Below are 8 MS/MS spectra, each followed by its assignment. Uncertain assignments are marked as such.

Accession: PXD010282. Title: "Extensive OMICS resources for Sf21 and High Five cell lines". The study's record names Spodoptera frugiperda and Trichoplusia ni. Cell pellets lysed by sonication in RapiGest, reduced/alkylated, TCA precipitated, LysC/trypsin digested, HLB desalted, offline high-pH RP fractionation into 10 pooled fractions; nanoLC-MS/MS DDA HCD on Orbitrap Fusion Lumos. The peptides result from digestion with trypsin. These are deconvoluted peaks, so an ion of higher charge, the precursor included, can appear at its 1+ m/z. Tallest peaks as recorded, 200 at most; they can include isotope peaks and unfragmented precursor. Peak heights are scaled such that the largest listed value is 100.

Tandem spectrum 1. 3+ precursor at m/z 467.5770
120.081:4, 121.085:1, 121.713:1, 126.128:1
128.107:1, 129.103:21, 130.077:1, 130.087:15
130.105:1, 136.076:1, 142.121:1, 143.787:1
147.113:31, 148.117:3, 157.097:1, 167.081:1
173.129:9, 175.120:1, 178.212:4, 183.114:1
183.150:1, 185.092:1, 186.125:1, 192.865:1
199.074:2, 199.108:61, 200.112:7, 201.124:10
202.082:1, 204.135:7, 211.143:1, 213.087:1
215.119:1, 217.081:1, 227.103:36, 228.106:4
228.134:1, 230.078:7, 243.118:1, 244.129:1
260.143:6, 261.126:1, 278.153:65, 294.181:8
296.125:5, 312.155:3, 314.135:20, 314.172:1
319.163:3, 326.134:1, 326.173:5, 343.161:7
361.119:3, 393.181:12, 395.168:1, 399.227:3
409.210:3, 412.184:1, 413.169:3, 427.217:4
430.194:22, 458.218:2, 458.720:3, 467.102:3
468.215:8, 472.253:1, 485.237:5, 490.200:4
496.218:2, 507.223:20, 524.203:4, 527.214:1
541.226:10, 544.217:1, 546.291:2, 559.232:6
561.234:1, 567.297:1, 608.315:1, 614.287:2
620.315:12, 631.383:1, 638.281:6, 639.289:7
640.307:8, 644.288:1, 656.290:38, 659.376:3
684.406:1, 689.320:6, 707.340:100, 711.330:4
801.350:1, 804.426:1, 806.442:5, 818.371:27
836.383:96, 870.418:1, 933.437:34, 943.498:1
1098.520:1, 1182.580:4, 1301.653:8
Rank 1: VTQEHFINLN[Deamidated]GK
Confidence in the match: 0.90
Other contenders: none
Chemical formula: C62H97N17O20
Monoisotopic mass: 1399.7096 Da
Neutral mass: 1399.709 Da
Peaks accounted for: 120.081 immonium F, 121.085 immonium F M+1, 129.103 y1-H2O+, 130.087 y1-NH3+, 130.105 y1-H2O+ M+1, 147.113 y1+, 148.117 y1+ M+1, 173.129 a2+, 183.114 b2-H2O+, 186.125 y2-H2O+, 201.124 b2+, 204.135 y2+, 312.155 b3-NH3+, 319.163 y3+, 458.218 b4+, 472.253 y8++, 485.237 b8++, 546.291 y5+, 659.376 y6+, 806.442 y7+, 943.498 y8+, 1182.580 y10-H2O+, 1301.653 y11+

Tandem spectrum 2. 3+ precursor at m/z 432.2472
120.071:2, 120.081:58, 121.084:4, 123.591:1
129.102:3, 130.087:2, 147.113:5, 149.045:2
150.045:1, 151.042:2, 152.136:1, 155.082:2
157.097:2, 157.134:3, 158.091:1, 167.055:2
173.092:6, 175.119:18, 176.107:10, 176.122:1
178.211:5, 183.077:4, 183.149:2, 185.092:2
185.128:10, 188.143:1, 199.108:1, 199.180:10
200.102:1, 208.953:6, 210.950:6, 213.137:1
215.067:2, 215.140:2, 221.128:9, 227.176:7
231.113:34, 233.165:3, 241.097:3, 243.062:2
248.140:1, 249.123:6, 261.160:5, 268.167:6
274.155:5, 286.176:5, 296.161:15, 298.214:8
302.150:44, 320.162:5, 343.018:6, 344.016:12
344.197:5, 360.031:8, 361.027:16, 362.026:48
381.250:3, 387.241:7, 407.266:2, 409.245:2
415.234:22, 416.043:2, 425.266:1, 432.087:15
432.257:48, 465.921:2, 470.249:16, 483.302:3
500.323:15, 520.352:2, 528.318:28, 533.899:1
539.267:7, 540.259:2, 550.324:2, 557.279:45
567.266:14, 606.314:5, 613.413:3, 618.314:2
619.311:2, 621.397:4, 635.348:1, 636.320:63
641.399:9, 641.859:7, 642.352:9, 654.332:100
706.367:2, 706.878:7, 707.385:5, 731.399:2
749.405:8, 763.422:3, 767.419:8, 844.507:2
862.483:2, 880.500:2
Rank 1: unidentified
Neutral mass: 1293.720 Da

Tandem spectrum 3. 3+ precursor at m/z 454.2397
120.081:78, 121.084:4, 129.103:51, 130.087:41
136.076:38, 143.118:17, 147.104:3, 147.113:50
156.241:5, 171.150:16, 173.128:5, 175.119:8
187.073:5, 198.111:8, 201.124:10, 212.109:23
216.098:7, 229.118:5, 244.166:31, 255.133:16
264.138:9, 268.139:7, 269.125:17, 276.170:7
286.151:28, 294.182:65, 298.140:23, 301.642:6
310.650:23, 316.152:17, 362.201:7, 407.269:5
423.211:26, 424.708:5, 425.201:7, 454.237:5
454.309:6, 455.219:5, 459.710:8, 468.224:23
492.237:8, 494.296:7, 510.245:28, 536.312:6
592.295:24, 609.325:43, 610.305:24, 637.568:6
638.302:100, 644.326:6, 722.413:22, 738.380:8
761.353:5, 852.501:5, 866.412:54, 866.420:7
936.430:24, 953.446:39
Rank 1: ERHSQIDSLFK picked at isotope +1
Confidence in the match: 0.99
Other contenders: none
Chemical formula: C59H94N18O19
Monoisotopic mass: 1358.6943 Da
Neutral mass: 1359.697 Da (M+1 peak)
Peaks accounted for: 120.081 immonium F, 121.084 immonium F M+1, 129.103 y1-H2O+, 130.087 y1-NH3+, 147.113 y1+, 173.128 SL-CO internal, 201.124 SL internal, 212.109 b3++, 216.098 SQ internal, 229.118 ID internal, 268.139 b2-H2O+, 269.125 b2-NH3+, 276.170 y2-H2O+, 286.151 b2+, 294.182 y2+, 298.140 IDS-H2O internal, 310.650 b5-H2O++, 316.152 IDS internal, 407.269 y3+, 423.211 b3+, 424.708 b7-H2O++, 425.201 b7-NH3++, 468.224 b8-H2O++, 492.237 b4-H2O+, 494.296 y4+, 510.245 b4+, 592.295 y5-NH3+, 609.325 y5+, 610.305 a5+, 638.302 b5+, 722.413 y6+, 866.412 b7+, 953.446 b8+

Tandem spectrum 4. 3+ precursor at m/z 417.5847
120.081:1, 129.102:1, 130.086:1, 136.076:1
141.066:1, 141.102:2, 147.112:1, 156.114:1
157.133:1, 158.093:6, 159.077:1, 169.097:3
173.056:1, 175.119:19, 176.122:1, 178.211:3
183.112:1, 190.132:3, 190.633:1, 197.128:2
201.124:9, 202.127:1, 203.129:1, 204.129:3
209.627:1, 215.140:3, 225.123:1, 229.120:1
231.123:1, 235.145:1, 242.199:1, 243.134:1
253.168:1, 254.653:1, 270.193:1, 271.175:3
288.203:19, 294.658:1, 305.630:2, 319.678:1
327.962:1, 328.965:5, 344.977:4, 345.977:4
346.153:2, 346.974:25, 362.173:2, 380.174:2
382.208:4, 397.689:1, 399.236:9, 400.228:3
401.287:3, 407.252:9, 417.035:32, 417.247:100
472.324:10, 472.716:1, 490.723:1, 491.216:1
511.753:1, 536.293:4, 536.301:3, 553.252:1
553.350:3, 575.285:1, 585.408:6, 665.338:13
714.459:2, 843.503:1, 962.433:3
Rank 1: RLHEELAILR picked at isotope +1
Confidence in the match: 0.99
Other contenders: none
Chemical formula: C55H96N18O15
Monoisotopic mass: 1248.7303 Da
Neutral mass: 1249.732 Da (M+1 peak)
Peaks accounted for: 158.093 y1-NH3+, 175.119 y1+, 176.122 y1+ M+1, 204.129 b3++, 215.140 EL-CO internal, 225.123 EL-H2O internal, 242.199 a2+, 243.134 EL internal, 253.168 b2-NH3+, 270.193 b2+, 271.175 y2-NH3+, 288.203 y2+, 401.287 y3+, 407.252 b3+, 472.324 y4+, 536.293 b4+, 585.408 y5+, 665.338 b5+, 714.459 y6+, 843.503 y7+

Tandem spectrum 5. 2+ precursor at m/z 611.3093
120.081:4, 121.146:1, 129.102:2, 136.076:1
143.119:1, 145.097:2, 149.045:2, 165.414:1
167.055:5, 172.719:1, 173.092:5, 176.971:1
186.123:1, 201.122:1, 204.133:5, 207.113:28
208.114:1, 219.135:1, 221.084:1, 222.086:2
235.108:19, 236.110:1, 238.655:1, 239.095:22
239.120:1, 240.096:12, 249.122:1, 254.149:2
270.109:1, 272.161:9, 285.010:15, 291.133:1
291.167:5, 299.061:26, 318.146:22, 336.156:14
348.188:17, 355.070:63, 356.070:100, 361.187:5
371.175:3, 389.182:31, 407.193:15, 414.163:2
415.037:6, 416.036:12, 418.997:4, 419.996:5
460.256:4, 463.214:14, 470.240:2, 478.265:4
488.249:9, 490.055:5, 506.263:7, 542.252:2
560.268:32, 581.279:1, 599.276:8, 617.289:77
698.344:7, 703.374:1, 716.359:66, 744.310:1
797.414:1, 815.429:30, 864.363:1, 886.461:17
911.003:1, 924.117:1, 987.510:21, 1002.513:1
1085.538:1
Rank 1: SFTAVVGPN[Deamidated]GSGK
Confidence in the match: 0.99
Other contenders: none
Chemical formula: C53H84N14O19
Monoisotopic mass: 1220.6037 Da
Neutral mass: 1220.604 Da
Peaks accounted for: 120.081 immonium F, 129.102 y1-H2O+, 145.097 TA-CO internal, 173.092 TA internal, 186.123 y2-H2O+, 204.133 y2+, 207.113 a2+, 208.114 a2+ M+1, 235.108 b2+, 236.110 b2+ M+1, 249.122 FT internal, 254.149 VGP internal, 270.109 GPN[Deamidated] internal, 272.161 TAV internal, 291.167 y3+, 318.146 b3-H2O+, 336.156 b3+, 348.188 y4+, 389.182 b4-H2O+, 407.193 b4+, 414.163 PN[Deamidated]GSG internal, 463.214 y5+, 478.265 a5+, 488.249 b5-H2O+, 506.263 b5+, 542.252 y6-H2O+, 560.268 y6+, 599.276 y7-H2O+, 617.289 y7+, 698.344 y8-H2O+, 716.359 y8+, 797.414 y9-H2O+, 815.429 y9+, 886.461 y10+, 987.510 y11+

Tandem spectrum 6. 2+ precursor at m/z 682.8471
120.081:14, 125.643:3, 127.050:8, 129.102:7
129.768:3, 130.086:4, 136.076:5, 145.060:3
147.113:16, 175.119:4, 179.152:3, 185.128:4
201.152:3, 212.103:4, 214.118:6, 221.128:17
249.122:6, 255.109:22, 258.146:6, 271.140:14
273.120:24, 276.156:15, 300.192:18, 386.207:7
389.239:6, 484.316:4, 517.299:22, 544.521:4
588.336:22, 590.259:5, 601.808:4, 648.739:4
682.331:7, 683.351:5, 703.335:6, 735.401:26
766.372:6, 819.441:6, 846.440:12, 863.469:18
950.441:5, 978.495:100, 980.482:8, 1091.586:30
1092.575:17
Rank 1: GSQIDQFAGALEK picked at isotope +1
Confidence in the match: 0.99
Other contenders: none
Chemical formula: C59H94N16O21
Monoisotopic mass: 1362.6779 Da
Neutral mass: 1363.680 Da (M+1 peak)
Peaks accounted for: 120.081 immonium F, 127.050 b2-H2O+, 129.102 y1-H2O+, 130.086 y1-NH3+, 145.060 b2+, 147.113 y1+, 185.128 AL internal, 255.109 b3-H2O+, 258.146 y2-H2O+, 273.120 b3+, 276.156 y2+, 386.207 b4+, 389.239 y3+, 517.299 y5+, 588.336 y6+, 601.808 y11-NH3++, 735.401 y7+, 846.440 y8-NH3+, 863.469 y8+, 978.495 y9+, 1091.586 y10+

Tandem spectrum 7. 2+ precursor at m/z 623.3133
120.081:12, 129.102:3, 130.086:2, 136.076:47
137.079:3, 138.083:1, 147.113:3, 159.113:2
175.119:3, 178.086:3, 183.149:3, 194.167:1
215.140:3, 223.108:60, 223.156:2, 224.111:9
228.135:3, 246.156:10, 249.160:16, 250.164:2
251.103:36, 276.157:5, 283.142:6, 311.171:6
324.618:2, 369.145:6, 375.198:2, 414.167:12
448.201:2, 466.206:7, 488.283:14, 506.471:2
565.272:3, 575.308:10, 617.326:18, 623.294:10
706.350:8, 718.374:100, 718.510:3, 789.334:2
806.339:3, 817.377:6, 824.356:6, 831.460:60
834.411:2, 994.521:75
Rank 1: SYYITEIEAR picked at isotope +1
Confidence in the match: 0.99
Other contenders: none
Chemical formula: C56H85N13O19
Monoisotopic mass: 1243.6085 Da
Neutral mass: 1244.612 Da (M+1 peak)
Peaks accounted for: 136.076 immonium Y, 137.079 immonium Y M+1, 175.119 y1+, 215.140 IT internal, 223.108 a2+, 224.111 a2+ M+1, 246.156 y2+, 251.103 b2+, 375.198 y3+, 414.167 b3+, 488.283 y4+, 617.326 y5+, 718.374 y6+, 831.460 y7+, 994.521 y8+

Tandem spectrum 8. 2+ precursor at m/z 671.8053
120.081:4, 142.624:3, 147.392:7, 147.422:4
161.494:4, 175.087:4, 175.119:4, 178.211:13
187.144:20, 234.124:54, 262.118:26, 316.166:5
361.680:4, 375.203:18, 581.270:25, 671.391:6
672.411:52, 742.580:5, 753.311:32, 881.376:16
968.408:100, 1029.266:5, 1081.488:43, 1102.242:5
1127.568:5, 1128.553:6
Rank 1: NFISQGN[Deamidated]YENR
Confidence in the match: 0.95
Other contenders: none
Chemical formula: C57H83N17O21
Monoisotopic mass: 1341.5949 Da
Neutral mass: 1341.596 Da
Peaks accounted for: 120.081 immonium F, 175.119 y1+, 234.124 a2+, 262.118 b2+, 375.203 b3+, 581.270 y4+, 753.311 y6+, 881.376 y7+, 968.408 y8+, 1081.488 y9+